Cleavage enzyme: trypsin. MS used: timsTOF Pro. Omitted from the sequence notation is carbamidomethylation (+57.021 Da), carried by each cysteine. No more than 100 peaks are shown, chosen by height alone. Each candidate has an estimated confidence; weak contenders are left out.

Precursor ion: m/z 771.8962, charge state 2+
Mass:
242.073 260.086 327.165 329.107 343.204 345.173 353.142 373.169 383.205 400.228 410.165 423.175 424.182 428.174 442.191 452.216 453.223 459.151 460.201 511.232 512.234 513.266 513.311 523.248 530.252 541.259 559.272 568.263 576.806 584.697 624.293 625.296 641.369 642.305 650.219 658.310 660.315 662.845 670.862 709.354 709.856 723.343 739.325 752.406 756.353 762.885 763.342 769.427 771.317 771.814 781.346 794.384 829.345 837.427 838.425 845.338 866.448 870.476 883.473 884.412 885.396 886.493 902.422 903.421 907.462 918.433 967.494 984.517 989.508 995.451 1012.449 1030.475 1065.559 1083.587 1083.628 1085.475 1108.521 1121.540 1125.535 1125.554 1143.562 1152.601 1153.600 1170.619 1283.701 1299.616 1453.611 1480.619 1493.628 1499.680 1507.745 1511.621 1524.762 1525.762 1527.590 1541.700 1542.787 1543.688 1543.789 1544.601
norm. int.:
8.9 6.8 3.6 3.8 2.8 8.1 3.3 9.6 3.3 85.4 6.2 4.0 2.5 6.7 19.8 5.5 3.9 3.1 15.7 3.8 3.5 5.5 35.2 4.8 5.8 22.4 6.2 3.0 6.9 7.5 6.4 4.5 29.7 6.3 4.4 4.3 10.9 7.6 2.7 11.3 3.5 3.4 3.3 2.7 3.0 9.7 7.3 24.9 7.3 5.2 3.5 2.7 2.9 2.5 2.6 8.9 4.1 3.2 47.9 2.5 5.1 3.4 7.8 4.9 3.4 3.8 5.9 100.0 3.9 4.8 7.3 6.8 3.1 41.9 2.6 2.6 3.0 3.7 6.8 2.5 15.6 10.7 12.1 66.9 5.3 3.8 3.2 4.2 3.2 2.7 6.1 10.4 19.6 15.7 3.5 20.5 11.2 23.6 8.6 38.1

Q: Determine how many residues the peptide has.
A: Peptide length = 14 residues.

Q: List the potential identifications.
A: DSGLSVTNQQLPQR
P(correct): 99%
Other candidates: none

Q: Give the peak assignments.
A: 984.517 (y8) | 400.228 (y3) | 1170.619 (y10) | 883.473 (y7) | 1083.587 (y9) | 513.311 (y4) | 641.369 (y5) | 769.427 (y6) | 541.259 (b6-H2O) | 442.191 (b5-H2O) | 460.201 (b5) | 1143.562 (b11) | 1153.600 (y10-NH3) | 1542.787 (prec) | 660.315 (b7) | 1152.601 (y10-H2O) | 762.885 (prec-H2O²⁺) | 373.169 (b4) | 242.073 (b3-H2O) | 1543.789 (prec isotope) | 345.173 (a4) | 902.422 (b9) | 576.806 (y10-H2O²⁺) | 1030.475 (b10) | 260.086 (b3) | 642.305 (b7-H2O) | 559.272 (b6) | 967.494 (y8-NH3) | 1283.701 (y11) | 885.396 (b9-NH3) | 903.421 (b9 isotope) | 866.448 (y7-NH3) | 383.205 (y3-NH3) | 756.353 (b8-H2O) | 670.862 (y12²⁺) | 752.406 (y6-NH3) | 884.412 (b9-H2O) | 1125.554 (b11-H2O)